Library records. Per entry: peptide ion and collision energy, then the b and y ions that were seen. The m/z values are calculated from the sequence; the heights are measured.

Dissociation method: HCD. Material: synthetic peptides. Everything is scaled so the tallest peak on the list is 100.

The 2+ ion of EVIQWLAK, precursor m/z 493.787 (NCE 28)
mz:147.113 ab:17 "y1"
mz:218.150 ab:36 "y2"
mz:229.118 ab:25 "b2"
mz:323.190 ab:4 "y5^2"
mz:331.234 ab:24 "y3"
mz:379.732 ab:22 "y6^2"
mz:517.313 ab:74 "y4"
mz:645.372 ab:91 "y5"
mz:656.340 ab:2 "b5"
mz:758.456 ab:100 "y6"
mz:857.524 ab:6 "y7"

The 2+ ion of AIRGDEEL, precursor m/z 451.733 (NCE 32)
mz:132.102 ab:55 "y1"
mz:185.128 ab:2 "b2"
mz:257.143 ab:3 "b5^2"
mz:321.664 ab:4 "b6^2"
mz:341.230 ab:6 "b3"
mz:386.185 ab:2 "b7^2"
mz:398.251 ab:2 "b4"
mz:513.278 ab:50 "b5"
mz:642.321 ab:90 "b6"
mz:718.337 ab:7 "y6"
mz:771.363 ab:100 "b7"

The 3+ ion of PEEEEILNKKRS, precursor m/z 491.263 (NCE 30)
mz:106.050 ab:24 "y1"
mz:227.103 ab:25 "b2"
mz:259.674 ab:3 "y4^2"
mz:262.151 ab:7 "y2"
mz:316.696 ab:9 "y5^2"
mz:356.145 ab:9 "b3"
mz:373.238 ab:15 "y6^2"
mz:390.246 ab:18 "y3"
mz:429.780 ab:17 "y7^2"
mz:485.188 ab:4 "b4"
mz:494.301 ab:11 "y8^2"
mz:518.341 ab:12 "y4"
mz:558.822 ab:18 "y9^2"
mz:605.819 ab:4 "b10^2"
mz:614.230 ab:26 "b5"
mz:623.344 ab:88 "y10^2"
mz:632.384 ab:39 "y5"
mz:683.870 ab:57 "b11^2"
mz:687.865 ab:100 "y11^2"
mz:727.314 ab:16 "b6"
mz:745.468 ab:20 "y6"
mz:840.399 ab:2 "b7"
mz:858.552 ab:4 "y7"
mz:987.595 ab:3 "y8"

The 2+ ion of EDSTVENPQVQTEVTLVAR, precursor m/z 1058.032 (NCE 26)
mz:175.119 ab:5 "y1"
mz:246.156 ab:17 "y2"
mz:345.224 ab:14 "y3"
mz:433.157 ab:5 "b4"
mz:458.309 ab:6 "y4"
mz:532.225 ab:13 "b5"
mz:559.356 ab:15 "y5"
mz:658.425 ab:7 "y6"
mz:661.268 ab:11 "b6"
mz:670.880 ab:17 "y12^2"
mz:727.902 ab:11 "y13^2"
mz:775.310 ab:21 "b7"
mz:787.467 ab:5 "y7"
mz:792.423 ab:3 "y14^2"
mz:841.957 ab:5 "y15^2"
mz:872.363 ab:2 "b8"
mz:888.515 ab:18 "y8"
mz:892.481 ab:2 "y16^2"
mz:935.997 ab:2 "y17^2"
mz:1000.422 ab:4 "b9"
mz:1016.573 ab:40 "y9"
mz:1099.490 ab:9 "b10"
mz:1115.642 ab:16 "y10"
mz:1227.549 ab:3 "b11"
mz:1243.700 ab:5 "y11"
mz:1340.753 ab:100 "y12"
mz:1454.796 ab:26 "y13"
mz:1556.708 ab:2 "b14"
mz:1583.839 ab:17 "y14"

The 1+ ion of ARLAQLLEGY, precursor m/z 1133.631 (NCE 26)
mz:228.146 ab:4 "b2"
mz:412.267 ab:4 "b4"
mz:540.325 ab:6 "b5"
mz:653.409 ab:6 "b6"
mz:766.493 ab:3 "b7"
mz:895.536 ab:100 "b8"
mz:952.557 ab:16 "b9"

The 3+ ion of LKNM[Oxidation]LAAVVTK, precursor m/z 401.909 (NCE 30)
mz:147.113 ab:35 "y1"
mz:223.652 ab:4 "y4^2"
mz:242.186 ab:7 "b2"
mz:248.160 ab:100 "y2"
mz:252.136 ab:14 "b4^2"
mz:308.678 ab:6 "b5^2"
mz:344.197 ab:2 "b6^2"
mz:347.229 ab:64 "y3"
mz:356.229 ab:10 "b3"
mz:446.297 ab:31 "y4"
mz:503.265 ab:31 "b4"
mz:517.334 ab:75 "y5"
mz:545.818 ab:11 "y10^2"
mz:588.372 ab:42 "y6"
mz:616.349 ab:9 "b5"
mz:687.386 ab:3 "b6"
mz:701.456 ab:6 "y7"
mz:758.423 ab:5 "b7"
mz:962.534 ab:2 "y9"

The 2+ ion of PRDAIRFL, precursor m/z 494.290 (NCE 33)
mz:132.102 ab:15 "y1"
mz:254.161 ab:29 "b2"
mz:279.170 ab:18 "y2"
mz:355.209 ab:62 "b6^2"
mz:369.188 ab:74 "b3"
mz:428.743 ab:16 "b7^2"
mz:435.271 ab:7 "y3"
mz:440.225 ab:29 "b4"
mz:548.355 ab:7 "y4"
mz:553.309 ab:28 "b5"
mz:619.393 ab:100 "y5"
mz:734.420 ab:33 "y6"

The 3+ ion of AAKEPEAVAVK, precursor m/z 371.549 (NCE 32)
mz:143.081 ab:26 "b2"
mz:147.113 ab:100 "y1"
mz:200.613 ab:3 "b4^2"
mz:208.647 ab:6 "y4^2"
mz:246.181 ab:62 "y2"
mz:249.140 ab:7 "b5^2"
mz:271.176 ab:18 "b3"
mz:313.661 ab:4 "b6^2"
mz:317.218 ab:97 "y3"
mz:349.179 ab:1 "b7^2"
mz:357.213 ab:9 "y7^2"
mz:400.219 ab:64 "b4"
mz:416.287 ab:43 "y4"
mz:485.782 ab:3 "y9^2"
mz:487.324 ab:47 "y5"
mz:497.272 ab:15 "b5"
mz:616.366 ab:7 "y6"
mz:697.352 ab:9 "b7"
mz:713.419 ab:36 "y7"
mz:796.420 ab:1 "b8"
mz:842.462 ab:8 "y8"

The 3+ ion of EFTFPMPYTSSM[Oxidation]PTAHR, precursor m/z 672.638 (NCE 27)
mz:175.119 ab:6 "y1"
mz:277.118 ab:11 "b2"
mz:378.166 ab:9 "b3"
mz:383.215 ab:1 "y3"
mz:408.195 ab:1 "y7^2"
mz:451.711 ab:1 "y8^2"
mz:502.235 ab:1 "y9^2"
mz:581.315 ab:21 "y5"
mz:632.293 ab:100 "y11^2"
mz:697.813 ab:11 "y12^2"
mz:728.351 ab:4 "y6"
mz:746.340 ab:99 "y13^2"
mz:815.383 ab:4 "y7"
mz:819.874 ab:20 "y14^2"
mz:870.398 ab:9 "y15^2"
mz:902.415 ab:6 "y8"
mz:1003.463 ab:6 "y9"
mz:1263.579 ab:14 "y11"

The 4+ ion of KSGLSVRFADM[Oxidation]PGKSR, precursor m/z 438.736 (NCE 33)
mz:175.119 ab:26 "y1"
mz:216.134 ab:3 "b2"
mz:262.151 ab:25 "y2"
mz:272.664 ab:80 "y5^2"
mz:342.168 ab:1 "y9^3"
mz:346.181 ab:24 "y6^2"
mz:364.724 ab:2 "b7^2"
mz:390.246 ab:24 "y3"
mz:403.541 ab:1 "b11^3"
mz:403.695 ab:3 "y7^2"
mz:427.224 ab:2 "y11^3"
mz:438.259 ab:4 "b8^2"
mz:447.267 ab:53 "y4"
mz:456.235 ab:6 "y12^3"
mz:473.272 ab:5 "b5"
mz:473.777 ab:5 "b9^2"
mz:493.929 ab:12 "y13^3"
mz:512.748 ab:5 "y9^2"
mz:512.937 ab:22 "y14^3"
mz:531.291 ab:45 "b10^2"
mz:541.947 ab:48 "y15^3"
mz:544.320 ab:100 "y5"
mz:590.798 ab:5 "y10^2"
mz:604.808 ab:5 "b11^2"
mz:640.332 ab:9 "y11^2"
mz:683.848 ab:35 "y12^2"
mz:691.356 ab:4 "y6"
mz:740.390 ab:6 "y13^2"
mz:768.901 ab:6 "y14^2"
mz:806.383 ab:1 "y7"

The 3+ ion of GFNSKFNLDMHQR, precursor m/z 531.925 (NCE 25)
mz:175.119 ab:5 "y1"
mz:205.097 ab:26 "b2"
mz:220.622 ab:11 "y3^2"
mz:286.142 ab:47 "y4^2"
mz:303.178 ab:13 "y2"
mz:319.140 ab:5 "b3"
mz:343.656 ab:8 "y5^2"
mz:398.193 ab:2 "b7^2"
mz:400.198 ab:4 "y6^2"
mz:406.172 ab:3 "b4"
mz:440.236 ab:23 "y3"
mz:454.735 ab:1 "b8^2"
mz:457.219 ab:4 "y7^2"
mz:512.248 ab:5 "b9^2"
mz:530.753 ab:21 "y8^2"
mz:534.267 ab:2 "b5"
mz:571.277 ab:21 "y4"
mz:594.801 ab:17 "y9^2"
mz:638.317 ab:39 "y10^2"
mz:646.298 ab:4 "b11^2"
mz:681.336 ab:3 "b6"
mz:686.304 ab:23 "y5"
mz:695.338 ab:100 "y11^2"
mz:710.327 ab:2 "b12^2"
mz:795.378 ab:9 "b7"
mz:799.388 ab:4 "y6"
mz:908.462 ab:1 "b8"
mz:913.431 ab:3 "y7"
mz:1023.489 ab:13 "b9"
mz:1060.499 ab:5 "y8"
mz:1154.530 ab:2 "b10"

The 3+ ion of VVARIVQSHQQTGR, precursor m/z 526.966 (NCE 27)
mz:175.119 ab:8 "y1"
mz:199.144 ab:10 "b2"
mz:232.140 ab:6 "y2"
mz:295.156 ab:4 "y5^2"
mz:333.188 ab:10 "y3"
mz:363.686 ab:25 "y6^2"
mz:383.750 ab:8 "b7^2"
mz:407.202 ab:16 "y7^2"
mz:461.247 ab:45 "y4"
mz:495.796 ab:31 "b9^2"
mz:520.765 ab:6 "y9^2"
mz:559.825 ab:43 "b10^2"
mz:577.307 ab:2 "y10^2"
mz:589.305 ab:100 "y5"
mz:623.854 ab:10 "b11^2"
mz:638.435 ab:12 "b6"
mz:674.378 ab:2 "b12^2"
mz:690.876 ab:65 "y12^2"
mz:726.364 ab:16 "y6"
mz:740.411 ab:22 "y13^2"
mz:766.493 ab:20 "b7"
mz:813.396 ab:14 "y7"
mz:853.525 ab:25 "b8"
mz:990.584 ab:8 "b9"